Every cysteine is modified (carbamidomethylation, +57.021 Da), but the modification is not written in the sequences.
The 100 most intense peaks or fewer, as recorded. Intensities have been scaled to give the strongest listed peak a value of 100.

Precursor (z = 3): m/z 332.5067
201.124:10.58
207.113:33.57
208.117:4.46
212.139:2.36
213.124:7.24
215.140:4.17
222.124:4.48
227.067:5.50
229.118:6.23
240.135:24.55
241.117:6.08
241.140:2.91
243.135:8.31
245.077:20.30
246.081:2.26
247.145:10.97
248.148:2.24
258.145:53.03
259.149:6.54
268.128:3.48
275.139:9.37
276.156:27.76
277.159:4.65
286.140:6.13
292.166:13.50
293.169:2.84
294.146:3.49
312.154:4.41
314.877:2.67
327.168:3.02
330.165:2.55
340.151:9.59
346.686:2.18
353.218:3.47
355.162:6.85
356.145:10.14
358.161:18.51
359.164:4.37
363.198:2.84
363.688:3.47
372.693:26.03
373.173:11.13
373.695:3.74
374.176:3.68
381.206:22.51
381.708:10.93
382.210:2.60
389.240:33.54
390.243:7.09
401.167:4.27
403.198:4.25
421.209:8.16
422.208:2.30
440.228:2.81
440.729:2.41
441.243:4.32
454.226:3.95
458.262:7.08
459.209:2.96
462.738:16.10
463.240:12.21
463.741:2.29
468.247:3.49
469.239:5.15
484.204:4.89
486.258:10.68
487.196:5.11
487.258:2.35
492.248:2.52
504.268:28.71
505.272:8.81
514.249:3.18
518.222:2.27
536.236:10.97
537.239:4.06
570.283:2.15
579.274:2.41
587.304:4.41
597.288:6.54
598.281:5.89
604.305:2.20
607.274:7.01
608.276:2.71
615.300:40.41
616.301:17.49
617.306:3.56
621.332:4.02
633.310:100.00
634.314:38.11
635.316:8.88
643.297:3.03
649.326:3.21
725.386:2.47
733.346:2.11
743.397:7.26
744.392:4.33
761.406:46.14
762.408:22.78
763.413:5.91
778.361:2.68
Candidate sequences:
  AYKEDLEK 99%
PTMs: none
Calculated monoisotopic mass: 994.4971 Da
Error: +1.1 ppm
Explained intensity: 78%
Cleavages seen: 6 of 7
Precursor neutral mass: 994.498 Da
Residues whose order the peaks leave open: E7-K8
Peak identities: 201.12: DL-CO internal; 207.11: a2; 208.12: a2+i; 215.14: LE-CO internal; 227.07: ED-H2O internal; 229.12: DL internal; 243.14: LE internal; 245.08: ED internal; 246.08: ED internal+i; 258.15: y2-H2O; 259.15: y2-H2O+i; 276.16: y2; 277.16: y2+i; 292.17: YK internal; 293.17: YK internal+i; 340.15: EDL-H2O internal; 355.16: KED-H2O internal; 358.16: EDL internal; 359.16: EDL internal+i; 372.69: y6-NH3^2; 373.17: KED internal; 374.18: KED internal+i; 381.21: y6^2; 381.71: y6^2+i; 382.21: y6^2+2i; 389.24: y3; 390.24: y3+i; 403.20: YKE-H2O internal; 421.21: YKE internal; 422.21: YKE internal+i; 454.23: y7-NH3^2; 462.74: y7^2; 463.24: y7^2+i; 463.74: y7^2+2i; 486.26: y4-H2O; 487.26: y4-H2O+i; 492.25: b4; 504.27: y4; 505.27: y4+i; 536.24: YKED internal; 537.24: YKED internal+i; 607.27: b5; 608.28: b5+i; 615.30: y5-H2O; 616.30: y5-H2O+i; 617.31: y5-H2O+2i; 633.31: y5; 634.31: y5+i; 635.32: y5+2i; 743.40: y6-H2O; 761.41: y6; 762.41: y6+i; 763.41: y6+2i

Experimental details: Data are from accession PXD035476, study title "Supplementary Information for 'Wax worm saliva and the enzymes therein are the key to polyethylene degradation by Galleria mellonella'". The biological source of the sample is Galleria mellonella. Recorded for this sample: material: saliva; time: larva; medium: beeswax. The proteins had been digested by trypsin. Instrument of acquisition: Q Exactive HF.